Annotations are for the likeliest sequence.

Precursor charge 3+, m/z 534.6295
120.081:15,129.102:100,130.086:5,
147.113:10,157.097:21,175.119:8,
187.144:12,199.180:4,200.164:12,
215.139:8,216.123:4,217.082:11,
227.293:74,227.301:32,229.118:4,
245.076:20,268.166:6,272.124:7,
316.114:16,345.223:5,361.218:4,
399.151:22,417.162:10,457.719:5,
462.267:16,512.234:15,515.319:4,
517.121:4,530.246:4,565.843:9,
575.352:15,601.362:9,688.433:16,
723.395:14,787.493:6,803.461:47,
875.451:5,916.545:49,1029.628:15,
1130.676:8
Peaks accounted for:
175.119  y1 +R
361.218  y2 +K(+58.01)
462.267  y3 +T
575.352  y4 +L
688.433  y5 +I
803.461  y6 +D
916.545  y7 +I
1029.628  y8 +I
515.319  y8++
1130.676  y9 +T
565.843  y9++
601.362  y10++ +A
723.395  y12++ +DE
157.097  b2 +GV
272.124  b3 +D
129.102  a2
187.144  int TI-CO
215.139  int TI
217.082  int DE-CO
229.118  int ID
245.076  int DE
316.114  int DEA
417.162  int DEAT
Plausible peptides:
1. GVDEATIIDILTK(+58.01)R	75%

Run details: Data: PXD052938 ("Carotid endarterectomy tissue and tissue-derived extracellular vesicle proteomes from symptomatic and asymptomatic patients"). Sample organism: Homo sapiens. Peptides were produced with trypsin as the protease. Data were collected with HCD fragmentation on Orbitrap Exploris 480.